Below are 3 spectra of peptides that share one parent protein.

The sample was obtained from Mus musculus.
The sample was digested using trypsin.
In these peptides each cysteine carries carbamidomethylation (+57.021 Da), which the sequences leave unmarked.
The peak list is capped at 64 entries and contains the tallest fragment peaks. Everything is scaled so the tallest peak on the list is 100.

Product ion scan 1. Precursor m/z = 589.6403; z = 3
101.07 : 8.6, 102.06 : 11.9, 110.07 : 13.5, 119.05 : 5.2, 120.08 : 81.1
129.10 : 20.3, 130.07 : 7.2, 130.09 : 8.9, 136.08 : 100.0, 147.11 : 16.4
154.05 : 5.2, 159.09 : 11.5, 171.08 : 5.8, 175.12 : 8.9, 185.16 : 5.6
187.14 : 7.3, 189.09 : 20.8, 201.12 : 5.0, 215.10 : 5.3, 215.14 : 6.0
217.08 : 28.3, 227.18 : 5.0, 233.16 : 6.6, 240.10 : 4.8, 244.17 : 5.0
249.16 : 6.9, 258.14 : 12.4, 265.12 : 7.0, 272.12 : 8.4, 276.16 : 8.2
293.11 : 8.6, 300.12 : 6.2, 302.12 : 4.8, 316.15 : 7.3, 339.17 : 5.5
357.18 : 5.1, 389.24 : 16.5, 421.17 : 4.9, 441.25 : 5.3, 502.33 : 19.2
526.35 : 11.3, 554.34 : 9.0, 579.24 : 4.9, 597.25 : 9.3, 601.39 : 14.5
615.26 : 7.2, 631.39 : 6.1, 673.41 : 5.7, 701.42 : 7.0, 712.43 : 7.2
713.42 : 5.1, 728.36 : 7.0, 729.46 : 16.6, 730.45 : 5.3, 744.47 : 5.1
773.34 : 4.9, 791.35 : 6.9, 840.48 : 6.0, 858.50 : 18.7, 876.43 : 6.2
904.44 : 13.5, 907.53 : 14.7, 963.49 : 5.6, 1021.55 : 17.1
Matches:
- SEVDTTLYEQVLLEK - 99%
Identified fragments: 101.07 -> immonium Q; 102.06 -> immonium E; 129.10 -> y1-H2O; 130.09 -> y1-NH3; 136.08 -> immonium Y; 147.11 -> y1; 187.14 -> TL-CO internal; 189.09 -> a2; 215.10 -> VD internal; 215.14 -> TL internal; 217.08 -> b2; 227.18 -> LL internal; 258.14 -> y2-H2O; 265.12 -> YE-CO internal; 276.16 -> y2; 293.11 -> YE internal; 316.15 -> b3; 339.17 -> EQV-H2O internal; 357.18 -> EQV internal; 389.24 -> y3; 421.17 -> YEQ internal; 502.33 -> y4; 601.39 -> y5; 615.26 -> b6-H2O; 712.43 -> y6-NH3; 728.36 -> b7-H2O; 729.46 -> y6; 840.48 -> y7-H2O; 858.50 -> y7; 1021.55 -> y8

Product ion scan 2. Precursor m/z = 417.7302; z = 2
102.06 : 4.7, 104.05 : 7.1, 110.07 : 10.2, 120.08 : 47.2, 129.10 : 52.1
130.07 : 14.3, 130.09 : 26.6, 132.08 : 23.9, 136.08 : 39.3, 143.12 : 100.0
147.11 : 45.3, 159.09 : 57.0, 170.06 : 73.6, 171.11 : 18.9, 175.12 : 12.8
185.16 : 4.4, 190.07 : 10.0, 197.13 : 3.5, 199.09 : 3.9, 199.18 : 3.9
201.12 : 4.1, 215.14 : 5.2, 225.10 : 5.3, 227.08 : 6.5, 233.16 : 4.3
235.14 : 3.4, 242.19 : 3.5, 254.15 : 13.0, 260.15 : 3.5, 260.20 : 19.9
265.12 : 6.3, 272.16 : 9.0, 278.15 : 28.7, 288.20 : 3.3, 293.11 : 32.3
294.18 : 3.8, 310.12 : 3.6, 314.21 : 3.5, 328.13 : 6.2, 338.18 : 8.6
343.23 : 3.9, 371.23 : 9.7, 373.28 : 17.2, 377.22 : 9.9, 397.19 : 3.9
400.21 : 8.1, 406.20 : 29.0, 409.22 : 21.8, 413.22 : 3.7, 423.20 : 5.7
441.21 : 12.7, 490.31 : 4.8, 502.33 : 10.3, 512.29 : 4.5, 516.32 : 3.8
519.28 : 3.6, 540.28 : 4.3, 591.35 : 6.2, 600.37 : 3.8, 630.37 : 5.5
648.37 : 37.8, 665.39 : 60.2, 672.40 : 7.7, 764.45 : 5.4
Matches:
- WGTLVMK - 99%
Identified fragments: 104.05 -> immonium M; 129.10 -> y1-H2O; 130.09 -> y1-NH3; 147.11 -> y1; 159.09 -> immonium W; 254.15 -> GTL-H2O internal; 272.16 -> GTL internal; 278.15 -> y2; 314.21 -> TLV internal; 371.23 -> GTLV internal; 377.22 -> y3; 409.22 -> prec-NH3^2; 591.35 -> y5; 630.37 -> y6-H2O; 648.37 -> y6
Apparently also in the isolation window: AVYELLK, charge 2, m/z 418.25; its peaks: 171.11 -> b2; 260.20 -> y2; 373.28 -> y3; 502.33 -> y4; 665.39 -> y5; 764.45 -> y6

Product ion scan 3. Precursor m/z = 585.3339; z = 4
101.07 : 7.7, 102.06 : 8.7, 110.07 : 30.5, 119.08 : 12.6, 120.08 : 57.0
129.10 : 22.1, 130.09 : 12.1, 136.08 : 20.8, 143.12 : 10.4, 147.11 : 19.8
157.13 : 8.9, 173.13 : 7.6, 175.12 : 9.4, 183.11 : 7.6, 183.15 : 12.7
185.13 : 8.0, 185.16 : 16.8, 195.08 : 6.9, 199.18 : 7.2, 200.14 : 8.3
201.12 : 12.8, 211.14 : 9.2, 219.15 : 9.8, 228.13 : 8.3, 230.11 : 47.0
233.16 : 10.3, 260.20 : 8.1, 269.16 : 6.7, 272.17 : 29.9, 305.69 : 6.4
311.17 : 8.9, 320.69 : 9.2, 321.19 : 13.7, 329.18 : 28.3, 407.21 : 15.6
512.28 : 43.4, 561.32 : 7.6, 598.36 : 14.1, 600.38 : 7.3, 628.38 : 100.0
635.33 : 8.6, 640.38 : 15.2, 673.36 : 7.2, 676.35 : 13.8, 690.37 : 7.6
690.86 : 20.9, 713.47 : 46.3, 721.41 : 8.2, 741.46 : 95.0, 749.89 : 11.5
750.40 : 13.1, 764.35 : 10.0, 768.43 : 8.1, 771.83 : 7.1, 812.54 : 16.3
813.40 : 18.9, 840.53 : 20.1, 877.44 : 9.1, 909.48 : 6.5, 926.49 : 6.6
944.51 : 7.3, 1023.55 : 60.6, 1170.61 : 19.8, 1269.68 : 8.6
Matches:
- RLLTSGIVTQVFPLHDTEALK - 99%
Identified fragments: 101.07 -> immonium Q; 102.06 -> immonium E; 110.07 -> immonium H; 120.08 -> immonium F; 129.10 -> y1-H2O; 130.09 -> y1-NH3; 147.11 -> y1; 157.13 -> AL-CO internal; 173.13 -> VT-CO internal; 183.11 -> VT-H2O internal; 183.15 -> PL-CO internal; 185.13 -> AL internal; 200.14 -> QV-CO internal; 201.12 -> VT internal; 211.14 -> PL internal; 228.13 -> QV internal; 230.11 -> TQ internal; 260.20 -> y2; 305.69 -> b6-H2O^2; 311.17 -> VTQ-H2O internal; 329.18 -> VTQ internal; 407.21 -> y7^2; 512.28 -> y9^2; 561.32 -> y5; 600.38 -> a6; 628.38 -> b6; 676.35 -> y6; 690.37 -> y19^3; 690.86 -> y12-NH3^2; 713.47 -> a7; 741.46 -> b7; 749.89 -> y13^2; 812.54 -> a8; 813.40 -> y7; 840.53 -> b8; 909.48 -> y8-NH3; 926.49 -> y8; 1023.55 -> y9; 1170.61 -> y10; 1269.68 -> y11

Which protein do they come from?
Anoctamin-10 (Ano10, Q8BH79).

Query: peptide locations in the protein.
RLLTSGIVTQVFPLHDTEALK (160-180), WGTLVMK (272-278), SEVDTTLYEQVLLEK (472-486).

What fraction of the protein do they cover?
Covered residues: 43/659 (7%).